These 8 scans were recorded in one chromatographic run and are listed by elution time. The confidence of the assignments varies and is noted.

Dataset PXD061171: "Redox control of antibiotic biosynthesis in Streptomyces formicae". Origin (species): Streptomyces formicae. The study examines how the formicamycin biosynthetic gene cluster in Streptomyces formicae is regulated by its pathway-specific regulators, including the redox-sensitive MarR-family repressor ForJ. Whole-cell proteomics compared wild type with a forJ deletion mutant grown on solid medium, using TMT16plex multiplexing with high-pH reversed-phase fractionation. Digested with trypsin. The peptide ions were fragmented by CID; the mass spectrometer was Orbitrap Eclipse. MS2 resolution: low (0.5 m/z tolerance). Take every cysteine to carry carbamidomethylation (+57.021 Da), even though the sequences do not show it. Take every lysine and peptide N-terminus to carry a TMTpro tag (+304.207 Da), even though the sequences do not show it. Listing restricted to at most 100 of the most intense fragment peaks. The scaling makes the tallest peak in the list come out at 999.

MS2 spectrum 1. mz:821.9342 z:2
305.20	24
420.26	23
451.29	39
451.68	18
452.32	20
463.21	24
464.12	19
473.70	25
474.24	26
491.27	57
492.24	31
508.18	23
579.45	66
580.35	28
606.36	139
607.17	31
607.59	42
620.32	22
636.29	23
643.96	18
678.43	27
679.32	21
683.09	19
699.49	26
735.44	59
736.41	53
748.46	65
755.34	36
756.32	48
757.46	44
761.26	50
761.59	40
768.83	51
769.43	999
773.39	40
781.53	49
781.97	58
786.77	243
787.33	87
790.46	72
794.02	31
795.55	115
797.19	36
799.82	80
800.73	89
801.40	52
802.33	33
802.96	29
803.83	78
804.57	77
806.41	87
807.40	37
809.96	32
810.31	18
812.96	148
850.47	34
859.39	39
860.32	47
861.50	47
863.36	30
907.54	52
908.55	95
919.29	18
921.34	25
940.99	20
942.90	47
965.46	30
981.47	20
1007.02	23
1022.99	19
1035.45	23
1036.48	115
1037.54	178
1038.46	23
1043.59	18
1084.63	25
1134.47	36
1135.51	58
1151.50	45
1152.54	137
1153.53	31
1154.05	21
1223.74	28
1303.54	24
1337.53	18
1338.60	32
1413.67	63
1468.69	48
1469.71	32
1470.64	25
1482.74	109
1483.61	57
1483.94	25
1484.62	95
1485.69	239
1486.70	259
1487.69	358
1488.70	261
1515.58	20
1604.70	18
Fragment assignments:
mz,ion
508.18,y4
678.43,y6 +AV
1036.48,y10
1151.50,y11 +D
606.36,b2 +WD
806.41,b4 +EA
1035.45,b7 +TGA
305.20,y2-NH3
463.21,a1
807.40,b4 13C
First choice: WDEATGAVSVFR with an M+1 precursor
How sure: 85%
Other possibilities: none found
Cleavages seen: 6 of 11
From protein: Gluconolactonase (KY5_7883c, A0A291QMF2)
Precursor neutral mass: 1641.854 Da (M+1 peak)
Order not shown by the fragments: E3-A4, T5-G6, S9-R12

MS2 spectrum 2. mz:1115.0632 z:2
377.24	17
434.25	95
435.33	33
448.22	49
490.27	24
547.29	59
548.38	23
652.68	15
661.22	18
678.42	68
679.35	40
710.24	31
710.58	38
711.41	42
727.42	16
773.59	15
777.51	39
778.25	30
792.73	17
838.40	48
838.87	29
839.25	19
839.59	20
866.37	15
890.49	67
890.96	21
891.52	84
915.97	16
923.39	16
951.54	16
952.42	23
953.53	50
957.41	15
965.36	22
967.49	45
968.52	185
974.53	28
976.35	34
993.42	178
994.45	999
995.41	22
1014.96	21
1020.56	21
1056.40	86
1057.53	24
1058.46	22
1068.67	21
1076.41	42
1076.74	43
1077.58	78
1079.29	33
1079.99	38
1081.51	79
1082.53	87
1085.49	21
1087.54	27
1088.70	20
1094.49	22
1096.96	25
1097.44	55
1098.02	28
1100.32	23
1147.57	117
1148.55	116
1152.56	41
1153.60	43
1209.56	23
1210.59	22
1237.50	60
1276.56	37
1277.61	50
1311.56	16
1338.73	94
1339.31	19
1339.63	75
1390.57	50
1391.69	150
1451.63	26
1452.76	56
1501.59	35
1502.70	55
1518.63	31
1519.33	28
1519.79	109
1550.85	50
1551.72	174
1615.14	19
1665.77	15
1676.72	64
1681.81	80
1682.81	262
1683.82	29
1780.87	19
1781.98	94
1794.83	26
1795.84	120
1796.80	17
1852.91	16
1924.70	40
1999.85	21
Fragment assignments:
mz,ion
377.24,y3 +SDR
448.22,y4 +A
678.42,y6 +MV
777.51,y7 +V
890.49,y8 +L
1147.57,y11 +AGE
1276.56,y12 +E
1391.69,y13 +N[Deamidated]
1519.79,y14 +Q
1795.84,y16 +LY
434.25,b1 +E
838.40,b4 +LYQ
953.53,b5 +N[Deamidated]
1082.53,b6 +E
1153.60,b7 +A
1210.59,b8 +G
1339.63,b9 +E
1452.76,b10 +L
1551.72,b11 +V
1781.98,b13 +MV
1852.91,b14 +A
1502.70,y14-NH3
1682.81,y15 or b12
435.33,b1 13C
1796.80,y16 13C
First choice: ELYQN[Deamidated]EAGELVMVASDR
How sure: 45%
Other possibilities: ELYQNEAGELVMVASDR with an M+1 precursor (35%); ELYQ[Deamidated]NEAGELVMVASDR (5%)
Deamidation and a 13C precursor both add about 1 Da.
From protein: Phosphoribosylaminoimidazole-succinocarboxamide synthase (purC, A0A291QAU1)
Precursor neutral mass: 2228.112 Da

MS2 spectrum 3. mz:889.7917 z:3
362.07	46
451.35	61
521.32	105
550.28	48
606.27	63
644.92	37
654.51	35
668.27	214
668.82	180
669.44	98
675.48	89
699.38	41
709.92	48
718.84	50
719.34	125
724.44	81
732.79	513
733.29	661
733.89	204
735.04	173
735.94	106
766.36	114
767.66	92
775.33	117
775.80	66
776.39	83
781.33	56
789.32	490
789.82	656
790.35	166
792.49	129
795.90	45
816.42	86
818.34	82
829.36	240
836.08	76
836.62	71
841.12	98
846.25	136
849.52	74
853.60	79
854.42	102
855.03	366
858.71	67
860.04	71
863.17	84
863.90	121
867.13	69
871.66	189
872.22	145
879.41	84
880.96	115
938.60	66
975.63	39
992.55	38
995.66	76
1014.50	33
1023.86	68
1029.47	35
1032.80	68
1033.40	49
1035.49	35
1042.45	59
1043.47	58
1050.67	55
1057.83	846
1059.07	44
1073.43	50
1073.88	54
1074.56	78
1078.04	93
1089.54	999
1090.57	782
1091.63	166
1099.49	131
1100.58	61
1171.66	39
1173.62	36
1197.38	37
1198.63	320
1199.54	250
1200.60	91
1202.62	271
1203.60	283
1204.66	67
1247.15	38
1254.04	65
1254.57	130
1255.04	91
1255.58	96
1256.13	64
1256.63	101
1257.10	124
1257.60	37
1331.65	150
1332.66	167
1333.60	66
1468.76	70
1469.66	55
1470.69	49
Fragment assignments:
mz,ion
606.27,y6
792.49,y7 +W
992.55,y9 +VT
1089.54,y10 +P
1202.62,y11 +L
1331.65,y12 +E
1468.76,y13 +H
521.32,b2 +TD
766.36,b4 +MN
879.41,b5 +I
1042.45,b6 +Y
1099.49,b7 +G
1198.63,b8 +V
668.27,b9 2+ +H
733.29,b10 2+ +E
789.82,b11 2+ +L
1014.50,a6
775.33,y7-NH3 or y14-H2O 2+
829.36,b12-NH3 2+ or b12-H2O 2+
1090.57,y10 13C
1100.58,b7 13C
1199.54,b8 13C
1469.66,y13 13C
First choice: TDMNIYGVHELPVTWTTGTAR with an M+1 precursor
How sure: 99%
Other possibilities: none found
Cleavages seen: 12 of 20
From protein: Putative cytochrome P450 hydroxylase (KY5_3091c, A0A291Q8T4)
Precursor neutral mass: 2666.353 Da (M+1 peak)
Order not shown by the fragments: T1-D2, M3-N4, V13-T14, T16-R21

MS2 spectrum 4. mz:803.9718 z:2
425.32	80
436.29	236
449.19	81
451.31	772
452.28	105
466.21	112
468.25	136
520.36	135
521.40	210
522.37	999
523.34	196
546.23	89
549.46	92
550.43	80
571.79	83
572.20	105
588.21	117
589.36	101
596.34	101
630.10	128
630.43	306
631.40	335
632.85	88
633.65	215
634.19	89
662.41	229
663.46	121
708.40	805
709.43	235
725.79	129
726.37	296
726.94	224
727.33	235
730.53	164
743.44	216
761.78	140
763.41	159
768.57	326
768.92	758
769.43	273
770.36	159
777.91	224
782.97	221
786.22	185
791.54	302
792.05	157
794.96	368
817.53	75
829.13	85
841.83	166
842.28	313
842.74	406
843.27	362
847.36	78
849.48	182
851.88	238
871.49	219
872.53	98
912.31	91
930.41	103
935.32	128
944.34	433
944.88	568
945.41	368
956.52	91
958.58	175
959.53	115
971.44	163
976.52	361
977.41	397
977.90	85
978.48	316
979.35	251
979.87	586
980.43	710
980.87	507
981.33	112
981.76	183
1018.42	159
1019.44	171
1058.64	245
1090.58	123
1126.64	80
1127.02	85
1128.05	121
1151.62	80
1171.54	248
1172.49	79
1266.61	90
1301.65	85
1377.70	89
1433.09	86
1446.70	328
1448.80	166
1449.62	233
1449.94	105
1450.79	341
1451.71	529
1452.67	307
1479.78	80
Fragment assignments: no assignments
First choice: no peptide assigned
Precursor neutral mass: 1605.929 Da

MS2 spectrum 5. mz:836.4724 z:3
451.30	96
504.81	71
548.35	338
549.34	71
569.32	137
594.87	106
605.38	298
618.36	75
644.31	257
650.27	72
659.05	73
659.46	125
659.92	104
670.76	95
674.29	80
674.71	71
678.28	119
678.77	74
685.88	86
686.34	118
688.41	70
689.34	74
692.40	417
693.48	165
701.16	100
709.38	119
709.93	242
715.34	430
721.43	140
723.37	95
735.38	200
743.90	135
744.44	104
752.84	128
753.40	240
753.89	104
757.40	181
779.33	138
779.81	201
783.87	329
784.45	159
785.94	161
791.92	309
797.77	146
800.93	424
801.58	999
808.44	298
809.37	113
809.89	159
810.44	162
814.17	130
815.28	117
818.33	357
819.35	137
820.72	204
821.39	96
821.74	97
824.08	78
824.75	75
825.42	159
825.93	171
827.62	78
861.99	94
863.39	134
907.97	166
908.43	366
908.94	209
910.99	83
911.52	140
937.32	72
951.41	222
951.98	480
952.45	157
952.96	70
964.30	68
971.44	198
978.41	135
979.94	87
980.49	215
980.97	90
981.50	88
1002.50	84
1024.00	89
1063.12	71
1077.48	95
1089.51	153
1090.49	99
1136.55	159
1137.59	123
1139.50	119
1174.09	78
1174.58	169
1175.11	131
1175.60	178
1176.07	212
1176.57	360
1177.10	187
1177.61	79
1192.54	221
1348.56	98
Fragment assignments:
mz,ion
451.30,y1 +K
548.35,y2 +P
605.38,y3 +G
692.40,y4 +S
1002.50,y6 +YF
1089.51,y7 +S
1136.55,b7
752.84,b11 2+
908.43,b13 2+ +YF
951.98,b14 2+ +S
979.94,b15 2+ +G
685.88,y10 2+ or y16 3+
709.38,b10 2+ or a3
821.39,y13 2+ or y5-H2O
549.34,y2 13C
693.48,y4 13C
1090.49,y7 13C
1137.59,b7 13C
First choice: FREQTGLPLASYFSGPK with an M+1 precursor
How sure: 95%
Other possibilities: none found
Cleavages seen: 7 of 16
From protein: Glycerol kinase (glpK, A0A291Q3S2)
Precursor neutral mass: 2506.395 Da (M+1 peak)
Order not shown by the fragments: F1-L7, P8-A10, Y12-F13

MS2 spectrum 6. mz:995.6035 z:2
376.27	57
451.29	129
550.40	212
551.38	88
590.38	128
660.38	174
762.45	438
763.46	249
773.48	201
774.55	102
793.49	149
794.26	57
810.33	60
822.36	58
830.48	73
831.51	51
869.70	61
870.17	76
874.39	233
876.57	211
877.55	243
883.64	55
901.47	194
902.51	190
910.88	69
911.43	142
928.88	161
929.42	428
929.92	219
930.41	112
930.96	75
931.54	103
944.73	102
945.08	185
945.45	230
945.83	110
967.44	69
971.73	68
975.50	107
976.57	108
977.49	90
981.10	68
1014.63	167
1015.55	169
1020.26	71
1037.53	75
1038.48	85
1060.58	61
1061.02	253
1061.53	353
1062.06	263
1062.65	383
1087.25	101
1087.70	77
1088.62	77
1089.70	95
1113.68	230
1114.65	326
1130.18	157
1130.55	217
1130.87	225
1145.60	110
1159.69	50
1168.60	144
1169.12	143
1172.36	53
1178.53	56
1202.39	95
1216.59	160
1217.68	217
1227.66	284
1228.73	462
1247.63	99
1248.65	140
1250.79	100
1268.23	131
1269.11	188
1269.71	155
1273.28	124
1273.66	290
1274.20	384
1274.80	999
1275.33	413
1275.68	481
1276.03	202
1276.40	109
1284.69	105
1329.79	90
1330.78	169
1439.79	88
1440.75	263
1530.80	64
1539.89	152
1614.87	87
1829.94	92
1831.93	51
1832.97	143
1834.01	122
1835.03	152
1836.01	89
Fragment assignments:
mz,ion
451.29,y1 +K
550.40,y2 +V
762.45,y4 +PD
876.57,y5 +N
975.50,y6 +V
1088.62,y7 +L
1159.69,y8 +A
1216.59,y9 +G
1329.79,y10 +L
376.27,b1 +A
660.38,b4 +NGI
773.48,b5 +L
830.48,b6 +G
901.47,b7 +A
1014.63,b8 +L
1113.68,b9 +V
1227.66,b10 +N
1439.79,b12 +PD
883.64,b7-H2O
551.38,y2 13C
763.46,y4 13C
774.55,b5 13C
First choice: ANGILGALVNPDVK with an M+1 precursor
How sure: 80%
Other possibilities: ANGILGALVN[Deamidated]PDVK (10%)
Deamidation and a 13C precursor both add about 1 Da.
From protein: Aldehyde dehydrogenase, PaaZ (KY5_4116c, A0A291QCD0)
Precursor neutral mass: 1989.192 Da (M+1 peak)

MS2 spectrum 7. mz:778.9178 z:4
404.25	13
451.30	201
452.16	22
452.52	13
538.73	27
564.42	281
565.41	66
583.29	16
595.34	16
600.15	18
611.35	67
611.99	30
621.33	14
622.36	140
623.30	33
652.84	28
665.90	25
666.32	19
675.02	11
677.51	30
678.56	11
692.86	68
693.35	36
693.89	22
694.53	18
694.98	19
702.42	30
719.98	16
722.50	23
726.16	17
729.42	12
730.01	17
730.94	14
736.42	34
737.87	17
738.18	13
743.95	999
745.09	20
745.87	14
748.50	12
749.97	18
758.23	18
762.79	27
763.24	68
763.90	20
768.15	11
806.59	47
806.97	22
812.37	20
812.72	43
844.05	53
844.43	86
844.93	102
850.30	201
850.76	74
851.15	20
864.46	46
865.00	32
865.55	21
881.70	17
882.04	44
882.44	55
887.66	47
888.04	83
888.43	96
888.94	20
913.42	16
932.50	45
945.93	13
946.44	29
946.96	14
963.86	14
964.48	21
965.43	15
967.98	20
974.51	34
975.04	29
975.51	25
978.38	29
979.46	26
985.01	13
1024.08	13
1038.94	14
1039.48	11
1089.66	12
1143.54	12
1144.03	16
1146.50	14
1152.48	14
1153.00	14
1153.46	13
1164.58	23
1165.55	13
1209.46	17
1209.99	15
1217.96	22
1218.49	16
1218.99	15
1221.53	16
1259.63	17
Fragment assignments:
mz,ion
451.30,y1 +K
564.42,y2 +I
677.51,y3 +I
864.46,y13 2+
974.51,y15 2+ +GY
622.36,b3 +AFV
978.38,b7
1164.58,b8 +W
736.42,b11 2+ +GYS
844.05,b13 2+ +NT
452.16,y1 13C
565.41,y2 13C
623.30,b3 13C
678.56,y3 13C
1165.55,b8 13C
First choice: AFVPGSDWGYSNTNYIVAGMIIK with an M+1 precursor
How sure: 90%
Other possibilities: none found
Cleavages seen: 9 of 22
From protein: D-alanyl-D-alanine carboxypeptidase (KY5_2767c, A0A291Q8H2)
Precursor neutral mass: 3111.642 Da (M+1 peak)
Order not shown by the fragments: A1-V3, P4-D7, G9-Y10, N12-T13, N14-M20

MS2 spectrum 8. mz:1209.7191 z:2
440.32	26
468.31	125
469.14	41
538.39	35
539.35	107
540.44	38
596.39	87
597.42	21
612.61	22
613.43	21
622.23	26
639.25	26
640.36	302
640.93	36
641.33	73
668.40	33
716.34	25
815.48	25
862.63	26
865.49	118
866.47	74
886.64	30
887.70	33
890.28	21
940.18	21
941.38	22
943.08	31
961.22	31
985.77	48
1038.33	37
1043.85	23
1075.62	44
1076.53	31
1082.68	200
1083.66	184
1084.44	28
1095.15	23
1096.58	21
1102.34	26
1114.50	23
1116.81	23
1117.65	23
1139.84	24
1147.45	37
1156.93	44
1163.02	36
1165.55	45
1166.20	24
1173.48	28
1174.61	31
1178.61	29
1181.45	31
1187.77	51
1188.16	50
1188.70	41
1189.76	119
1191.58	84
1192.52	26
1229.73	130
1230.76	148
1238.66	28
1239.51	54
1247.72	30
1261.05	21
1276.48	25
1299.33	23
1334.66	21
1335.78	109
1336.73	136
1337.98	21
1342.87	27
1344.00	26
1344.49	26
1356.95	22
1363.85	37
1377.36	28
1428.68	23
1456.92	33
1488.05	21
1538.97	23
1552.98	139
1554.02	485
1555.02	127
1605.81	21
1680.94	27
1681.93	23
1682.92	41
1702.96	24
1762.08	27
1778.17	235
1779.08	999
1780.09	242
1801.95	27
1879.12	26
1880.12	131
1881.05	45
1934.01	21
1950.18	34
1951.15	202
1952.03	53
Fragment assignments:
mz,ion
716.34,y6
815.48,y7 +V
886.64,y8 +A
985.77,y9 +V
1082.68,y10 +P
1229.73,y11 +F
1342.87,y12 +L
1552.98,y14 +PL
1680.94,y15 +Q
1778.17,y16 +P
1879.12,y17 +T
940.18,y17 2+
1950.18,y18 +A
468.31,b1 +Y
539.35,b2 +A
640.36,b3 +T
865.49,b5 +PQ
1075.62,b7 +PL
1188.70,b8 +L
1335.78,b9 +F
440.32,a1
469.14,b1 13C
540.44,b2 13C
866.47,b5 13C
1076.53,b7 13C
1344.00,y12 13C
1681.93,y15 13C
First choice: YATPQPLLFPVAVVFVVPR with an M+1 precursor
How sure: 95%
Other possibilities: none found
Cleavages seen: 12 of 18
From protein: Helicase-like (KY5_6034, A0A291QHH6)
Precursor neutral mass: 2417.424 Da (M+1 peak)
Order not shown by the fragments: P6-L7, V14-R19